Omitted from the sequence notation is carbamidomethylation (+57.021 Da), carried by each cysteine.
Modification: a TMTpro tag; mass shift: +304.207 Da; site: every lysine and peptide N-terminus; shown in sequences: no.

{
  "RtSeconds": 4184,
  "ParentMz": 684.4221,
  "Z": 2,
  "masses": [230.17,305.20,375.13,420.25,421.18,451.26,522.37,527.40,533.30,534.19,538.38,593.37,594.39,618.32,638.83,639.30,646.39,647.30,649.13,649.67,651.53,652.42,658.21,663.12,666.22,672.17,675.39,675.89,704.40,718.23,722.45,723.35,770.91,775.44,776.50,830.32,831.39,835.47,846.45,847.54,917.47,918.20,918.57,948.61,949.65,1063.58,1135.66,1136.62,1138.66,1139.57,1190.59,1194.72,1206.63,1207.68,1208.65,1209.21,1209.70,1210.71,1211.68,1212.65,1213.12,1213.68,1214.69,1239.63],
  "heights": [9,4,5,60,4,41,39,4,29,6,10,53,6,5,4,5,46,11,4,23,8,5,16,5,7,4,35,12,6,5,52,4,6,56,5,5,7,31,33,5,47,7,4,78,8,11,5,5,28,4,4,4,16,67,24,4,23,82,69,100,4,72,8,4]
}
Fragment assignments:
420.25 → b1
421.18 → b1 iso1
451.26 → y1
522.37 → y2
533.30 → b2
534.19 → b2 iso1
593.37 → y3
594.39 → y3 iso1
618.32 → a3
646.39 → b3
647.30 → b3 iso1
675.39 → precursor-H2O^2+
704.40 → y4-H2O
722.45 → y4
723.35 → y4 iso1
775.44 → b4
776.50 → b4 iso1
835.47 → y5
846.45 → b5
847.54 → b5 iso1
917.47 → b6
948.61 → y6
949.65 → y6 iso1
Candidate: DLLEAAK (50%); else DIIEAAK (50%)
These differ only by I and L, which have the same mass.
Measured neutral mass: 1366.830 Da

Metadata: Material from Streptomyces formicae was analysed. The sample: material: whole-cell biomass; medium: SFM agar; time: 5 days growth. The peptides come from proteins digested with trypsin. Acquisition: CID on Orbitrap Eclipse. Fragment tolerance: 0.5 m/z.